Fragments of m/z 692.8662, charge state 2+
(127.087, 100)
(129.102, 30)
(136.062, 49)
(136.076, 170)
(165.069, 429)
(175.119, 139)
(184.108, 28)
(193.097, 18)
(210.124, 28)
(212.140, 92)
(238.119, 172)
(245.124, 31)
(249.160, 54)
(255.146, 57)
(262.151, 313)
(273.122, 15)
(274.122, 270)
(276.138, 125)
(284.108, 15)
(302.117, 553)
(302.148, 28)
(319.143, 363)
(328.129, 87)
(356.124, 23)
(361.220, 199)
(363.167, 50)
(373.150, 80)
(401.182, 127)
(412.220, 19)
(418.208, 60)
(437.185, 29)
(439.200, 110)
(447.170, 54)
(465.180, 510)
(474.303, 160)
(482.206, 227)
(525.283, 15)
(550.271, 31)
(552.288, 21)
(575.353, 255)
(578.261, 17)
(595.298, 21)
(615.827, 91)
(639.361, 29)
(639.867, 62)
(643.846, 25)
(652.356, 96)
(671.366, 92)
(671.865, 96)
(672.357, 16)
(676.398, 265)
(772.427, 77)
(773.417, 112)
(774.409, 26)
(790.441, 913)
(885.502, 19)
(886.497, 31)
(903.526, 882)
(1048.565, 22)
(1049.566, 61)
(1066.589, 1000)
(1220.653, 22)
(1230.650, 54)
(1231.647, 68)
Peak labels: {"immonium Y": 136.076, "y1": 175.119, "y2-NH3": 245.124, "b2-CH4SO": 255.146, "y2": 262.151, "b2-NH3": 302.117, "b2": 319.143, "y3": 361.220, "b3-CH4SO": 418.208, "b3-NH3": 465.180, "y4": 474.303, "b3": 482.206, "y9-NH3++": 525.283, "y5": 575.353, "b4-NH3": 578.261, "y6": 676.398, "y7-H2O": 772.427, "y7-NH3": 773.417, "y7": 790.441, "y8-NH3": 886.497, "y8": 903.526, "y9-NH3": 1049.566, "y9": 1066.589}
Call: (carb)-M(ox)KYINTTLVSR
Match confidence: 98%
Chemical formula: C59H101N17O19S
Precursor error: -0.1 ppm
Share of listed intensity explained: 69%
Backbone bonds with an ion: 9 of 10

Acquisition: Material from Homo sapiens was analysed. Sample conditions: method: LC-MS/MS Q Exactive. Method used for fragmentation: HCD.